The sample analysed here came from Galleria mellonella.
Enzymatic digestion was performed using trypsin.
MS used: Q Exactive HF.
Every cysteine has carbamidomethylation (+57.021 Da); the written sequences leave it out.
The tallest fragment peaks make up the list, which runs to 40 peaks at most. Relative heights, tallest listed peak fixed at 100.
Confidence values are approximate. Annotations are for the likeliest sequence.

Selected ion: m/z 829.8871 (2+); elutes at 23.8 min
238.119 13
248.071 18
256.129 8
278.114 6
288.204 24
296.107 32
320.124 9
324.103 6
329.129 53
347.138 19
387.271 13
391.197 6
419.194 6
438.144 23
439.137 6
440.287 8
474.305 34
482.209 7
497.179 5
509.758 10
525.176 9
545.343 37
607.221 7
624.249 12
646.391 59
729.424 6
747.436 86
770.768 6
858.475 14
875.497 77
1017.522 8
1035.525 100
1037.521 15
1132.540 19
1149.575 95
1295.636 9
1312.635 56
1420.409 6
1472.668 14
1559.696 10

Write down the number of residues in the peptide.
Length: 14 residues.

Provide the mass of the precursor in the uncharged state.
It comes to 1657.760 Da, via (m/z − 1.00728) × 2.

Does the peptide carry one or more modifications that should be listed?
No, none.

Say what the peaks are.
internal SC (248.07); internal YN (278.11); y2 (288.20); internal CY-CO (296.11); internal CY (324.10); b3-H2O (329.13); b3 (347.14); y3 (387.27); internal CYN (438.14); y4 (474.31); y9-NH3++ (509.76); internal SCYN (525.18); y5 (545.34); b5-NH3 (607.22); b5 (624.25); y6 (646.39); y7-H2O (729.42); y7 (747.44); y8-NH3 (858.48); y8 (875.50); y9-H2O (1017.52); y9 (1035.53); y10-NH3 (1132.54); y10 (1149.58); y11 (1312.64); y12 (1472.67); y13 (1559.70)

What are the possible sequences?
VSCYNCQTTASVLR (prob. 0.99)

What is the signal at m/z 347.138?
mz=347.138; ion=b3; description=the first 3 residues (VSC), charge 1+

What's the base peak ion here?
For m/z 1035.525, the assignment is y9: the last 9 residues (CQTTASVLR), charge 1+.

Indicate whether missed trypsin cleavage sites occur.
Zero missed sites.